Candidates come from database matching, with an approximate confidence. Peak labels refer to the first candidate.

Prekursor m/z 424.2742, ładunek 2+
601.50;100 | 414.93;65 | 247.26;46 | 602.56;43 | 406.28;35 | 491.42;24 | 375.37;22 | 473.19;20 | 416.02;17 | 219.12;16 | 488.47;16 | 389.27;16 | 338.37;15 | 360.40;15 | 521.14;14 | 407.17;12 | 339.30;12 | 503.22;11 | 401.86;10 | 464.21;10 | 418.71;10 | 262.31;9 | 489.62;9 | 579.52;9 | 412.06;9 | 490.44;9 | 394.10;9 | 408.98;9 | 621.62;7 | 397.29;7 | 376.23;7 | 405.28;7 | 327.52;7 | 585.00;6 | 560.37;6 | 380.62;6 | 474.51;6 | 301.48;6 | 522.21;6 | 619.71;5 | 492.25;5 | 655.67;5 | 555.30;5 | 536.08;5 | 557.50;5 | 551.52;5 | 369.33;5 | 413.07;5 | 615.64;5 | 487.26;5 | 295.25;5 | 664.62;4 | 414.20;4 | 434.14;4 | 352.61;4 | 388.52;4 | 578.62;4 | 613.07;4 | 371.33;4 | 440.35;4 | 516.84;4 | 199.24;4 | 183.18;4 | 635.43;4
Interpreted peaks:
y(5) 601.50
precursor-H2O^2 414.93
b(2) 247.26
y(5) iso1 602.56
y(3) 375.37
y(4) 488.47
b(3) 360.40
y(2) 262.31
y(3) iso1 376.23
Top hit: FVLLISR
Probability correct: 0.65
Close rivals: FVLLLSR 0.25
The sequence fits with Ile and with Leu.
Precursor neutral mass: 846.534 Da

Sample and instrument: Biological source: Selaginella moellendorffii. Conditions of this sample: run type: fraction series; material: green tissue; extract: native protein extract, size exclusion chromatography; fraction: SEC fraction 12. Peptides were generated by digestion with trypsin. The spectra were recorded on Orbitrap Fusion Lumos. Fragments were measured at unit resolution, so match them within 0.5 m/z.